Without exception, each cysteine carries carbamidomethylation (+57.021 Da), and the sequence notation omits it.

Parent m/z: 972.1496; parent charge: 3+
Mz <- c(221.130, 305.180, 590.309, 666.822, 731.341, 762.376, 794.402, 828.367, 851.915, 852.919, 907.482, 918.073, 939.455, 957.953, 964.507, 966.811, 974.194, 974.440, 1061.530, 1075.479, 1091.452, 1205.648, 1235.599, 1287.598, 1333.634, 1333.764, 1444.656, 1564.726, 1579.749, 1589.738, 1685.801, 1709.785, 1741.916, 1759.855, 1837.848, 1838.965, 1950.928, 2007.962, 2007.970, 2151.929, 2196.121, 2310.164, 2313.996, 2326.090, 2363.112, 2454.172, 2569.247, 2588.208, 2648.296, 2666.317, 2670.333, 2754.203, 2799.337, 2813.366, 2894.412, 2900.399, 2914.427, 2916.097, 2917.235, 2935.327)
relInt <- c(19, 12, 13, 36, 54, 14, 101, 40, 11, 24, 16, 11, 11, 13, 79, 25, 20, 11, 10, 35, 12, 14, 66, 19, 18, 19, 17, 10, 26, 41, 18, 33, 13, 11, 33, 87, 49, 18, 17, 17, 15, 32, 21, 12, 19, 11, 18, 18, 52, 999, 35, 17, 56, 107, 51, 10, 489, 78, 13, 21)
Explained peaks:
m/z 305.18: y3
m/z 590.31: y6
m/z 794.40: y8
m/z 907.48: y9
m/z 964.51: y10
m/z 1205.65: y12
m/z 1741.92: y17
m/z 1838.97: y18
m/z 2196.12: y21
m/z 2310.16: y22
m/z 1235.60: y23 2+
m/z 2569.25: y24
m/z 2666.32: y25
m/z 2813.37: y26
m/z 1709.79: b15
m/z 1837.85: b16
m/z 1950.93: b17
m/z 2007.96: b18
m/z 2648.30: y25-H2O
m/z 221.13: a2
m/z 2914.43: precursor
Best hit: TFPVCNNDKPPPNVEQLGLGFDAVTGK, 99%
Modifications: only the fixed ones; Chemical formula: C129H200N34O41S; Calculated mass: 2913.4331 Da; Precursor error: -2.1 ppm; Cleavages seen: 15 of 26; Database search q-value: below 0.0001; Precursor neutral mass: 2913.427 Da

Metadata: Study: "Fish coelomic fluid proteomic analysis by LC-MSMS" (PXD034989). Protease for the digest: trypsin. Acquired on timsTOF Pro.